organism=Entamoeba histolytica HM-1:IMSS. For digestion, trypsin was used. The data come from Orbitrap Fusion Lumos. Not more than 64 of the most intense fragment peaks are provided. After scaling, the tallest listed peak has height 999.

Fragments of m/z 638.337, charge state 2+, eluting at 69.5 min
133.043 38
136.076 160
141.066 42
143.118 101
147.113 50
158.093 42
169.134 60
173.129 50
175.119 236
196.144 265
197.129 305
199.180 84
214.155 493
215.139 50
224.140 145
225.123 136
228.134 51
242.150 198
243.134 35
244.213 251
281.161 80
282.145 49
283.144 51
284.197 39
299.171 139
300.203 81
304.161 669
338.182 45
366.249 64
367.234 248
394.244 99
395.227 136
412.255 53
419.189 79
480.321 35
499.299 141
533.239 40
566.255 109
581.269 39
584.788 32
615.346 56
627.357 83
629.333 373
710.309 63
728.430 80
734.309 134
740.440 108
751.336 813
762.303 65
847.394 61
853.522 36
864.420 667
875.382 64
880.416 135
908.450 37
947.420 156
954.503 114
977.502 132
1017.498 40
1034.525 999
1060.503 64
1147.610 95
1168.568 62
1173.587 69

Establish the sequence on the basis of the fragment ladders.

The precursor at m/z 638.337 with charge 2+ has a neutral mass of 1274.659 Da.

The y ions, taken from the C-terminus, build up from water plus a proton (19.018):
y1 175.119: +156.101 = R
y2 304.161: +129.042 = E
y3 419.189: +115.028 = D
y4 566.255: +147.066 = F
y6 751.336: +185.081 = a gap that fits A + N, or G + Q (order open)
y7 864.420: +113.084 = L/I
y8 977.502: +113.082 = L/I
y9 1034.525: +57.023 = G
y10 1147.610: +113.085 = L/I
What remains between the final y ion and the whole peptide (MH+)? 128.06 = Q

b fragments, read from the N-terminus, starting with one proton (1.007):
b2 242.150: +241.143 = a gap that fits L/I + Q (order open)
b3 299.171: +57.021 = G
b4 412.255: +113.084 = L/I

So far the sequence reads QLGLL<185.081>FDER, with masses in place of the unread parts. L = Leu or Ile.

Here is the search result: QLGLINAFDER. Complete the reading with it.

185.081 Da is NA, whose residues add up to 185.080.
Whole peptide: calculated 1274.662 Da, measured 1274.659.

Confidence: very strong
Ions assigned: y1-NH3 (158.09) | y1 (175.12) | a2 (214.16) | b2-H2O (224.14) | b2-NH3 (225.12) | internal IN (228.13) | b2 (242.15) | b3-H2O (281.16) | b3-NH3 (282.15) | internal LGL (284.20) | b3 (299.17) | y2 (304.16) | b4-H2O (394.24) | b4-NH3 (395.23) | b4 (412.26) | y3 (419.19) | y4 (566.26) | parent-H2O++ (629.33) | y6-NH3 (734.31) | y6 (751.34) | y7-NH3 (847.39) | y7 (864.42) | b9-H2O (954.50) | y8 (977.50) | y9-NH3 (1017.50) | y9 (1034.53) | y10 (1147.61)